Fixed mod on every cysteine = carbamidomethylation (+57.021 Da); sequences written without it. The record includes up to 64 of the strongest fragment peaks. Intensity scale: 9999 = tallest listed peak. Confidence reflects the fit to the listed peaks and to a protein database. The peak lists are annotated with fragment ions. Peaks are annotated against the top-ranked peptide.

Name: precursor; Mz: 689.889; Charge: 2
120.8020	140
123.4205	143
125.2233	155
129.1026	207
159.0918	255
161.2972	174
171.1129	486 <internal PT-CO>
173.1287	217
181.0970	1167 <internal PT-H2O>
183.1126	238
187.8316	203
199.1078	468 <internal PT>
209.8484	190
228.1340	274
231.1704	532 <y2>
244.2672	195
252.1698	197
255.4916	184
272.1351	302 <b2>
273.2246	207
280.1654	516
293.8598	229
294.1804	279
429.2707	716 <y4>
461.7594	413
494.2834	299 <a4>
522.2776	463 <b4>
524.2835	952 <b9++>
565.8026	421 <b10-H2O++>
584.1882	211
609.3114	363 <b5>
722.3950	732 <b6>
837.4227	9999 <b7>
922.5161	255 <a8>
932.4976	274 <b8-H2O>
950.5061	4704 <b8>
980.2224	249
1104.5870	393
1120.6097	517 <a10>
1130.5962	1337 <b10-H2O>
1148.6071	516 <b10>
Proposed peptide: DRHISIDLPTVL
Confidence in the match: high, 99%
Formula: C61H103N17O19 | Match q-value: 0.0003

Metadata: Species: Caenorhabditis elegans. Recorded for this sample: strain: syp-4::ha(ie29); gfp::cosa-1(meIs8); genotype: HA-tagged SYP-4, GFP-tagged COSA-1; material: meiotic nuclei from germline; time: young adult (48 hours after L1); medium: peptone-enriched nematode growth medium with E. coli OP50; treatment: bait: anti-HA antibody (SYP-4::HA); extract: anti-HA immunoprecipitation, in-gel digestion. The peptides come from proteins digested with chymotrypsin.